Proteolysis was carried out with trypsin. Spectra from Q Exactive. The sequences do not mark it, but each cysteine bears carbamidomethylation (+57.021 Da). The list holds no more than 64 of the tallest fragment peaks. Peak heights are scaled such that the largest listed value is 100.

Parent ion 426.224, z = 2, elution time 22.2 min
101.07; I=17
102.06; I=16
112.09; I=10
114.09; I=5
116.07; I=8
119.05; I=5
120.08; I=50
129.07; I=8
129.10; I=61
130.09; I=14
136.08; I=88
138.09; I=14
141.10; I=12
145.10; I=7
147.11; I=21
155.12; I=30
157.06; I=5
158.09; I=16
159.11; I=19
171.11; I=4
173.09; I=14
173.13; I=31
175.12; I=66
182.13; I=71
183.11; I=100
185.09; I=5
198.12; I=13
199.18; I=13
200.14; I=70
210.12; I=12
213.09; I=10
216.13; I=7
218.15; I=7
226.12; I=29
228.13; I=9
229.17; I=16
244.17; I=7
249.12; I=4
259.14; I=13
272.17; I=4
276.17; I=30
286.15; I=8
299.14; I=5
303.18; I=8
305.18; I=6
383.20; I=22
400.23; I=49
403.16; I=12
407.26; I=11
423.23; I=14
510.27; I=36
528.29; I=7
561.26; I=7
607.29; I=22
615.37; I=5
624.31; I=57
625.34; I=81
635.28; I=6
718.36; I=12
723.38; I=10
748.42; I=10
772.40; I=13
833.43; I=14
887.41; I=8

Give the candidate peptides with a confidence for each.
1. QVNSFTR - 0.99

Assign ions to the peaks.
  175.12 y_1
  276.17 y_2
  423.23 y_3
  510.27 y_4
  624.31 y_5
  723.38 y_6
  228.13 b_2
  158.09 y_1-NH3
  259.14 y_2-NH3
  607.29 y_5-NH3
  210.12 b_2-H2O
  101.07 a_1
  200.14 a_2
  112.09 imm(R-NH3)
  120.08 imm(F)

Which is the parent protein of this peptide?
Flagellar hook-associated protein 1 (HMPREF9195_00146, A0AA87TG18, Treponema medium), residues 178 to 184.